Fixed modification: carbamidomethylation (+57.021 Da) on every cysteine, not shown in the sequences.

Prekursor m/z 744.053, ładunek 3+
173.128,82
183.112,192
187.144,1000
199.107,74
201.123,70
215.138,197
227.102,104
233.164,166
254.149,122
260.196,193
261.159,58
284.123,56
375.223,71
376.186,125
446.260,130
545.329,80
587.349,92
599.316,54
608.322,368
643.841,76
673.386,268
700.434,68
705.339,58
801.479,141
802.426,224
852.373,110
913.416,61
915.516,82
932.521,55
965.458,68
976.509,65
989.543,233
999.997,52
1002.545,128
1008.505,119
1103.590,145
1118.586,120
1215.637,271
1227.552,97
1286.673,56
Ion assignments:
y2 +LK: 260.196
y3 +D: 375.223
y4 +A: 446.260
y5 +V: 545.329
y7 +GA: 673.386
y8 +E: 802.426
y9 +L: 915.516
y10 +S: 1002.545
y11 +T: 1103.590
y19^2: 1008.505
b2 +TI: 215.138
b8: 913.416
y19-CH4SO^2: 976.509
y19-NH3^2: 999.997
b3-H2O: 254.149
a2: 187.144
int SL-CO: 173.128
int SL-H2O: 183.112
int SL: 201.123
Best candidate: TIGTQM[Oxidation]HQTLTSLEGAVADLK
Reliability: near certain
Runners-up: none
Modifications: oxidation on M6 | Cleavages seen: 11 of 20 | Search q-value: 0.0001
Probably co-isolated: FLDFIM[Oxidation]SDEVQK/2 at m/z 744.36, with b2 261.159, b3 376.186, y6 705.339, y7 852.373, y8 965.458, y10 1227.552

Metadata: The sample analysed here came from Moorella thermoacetica ATCC 39073. Sample conditions: strain: ATCC 39073; material: spores; treatment: sporulation at 55 °C; medium: meat liver agar; extract: total spore protein extract. Digestion: trypsin. The measurements used Exactive Plus as the mass spectrometer and HCD for fragmentation.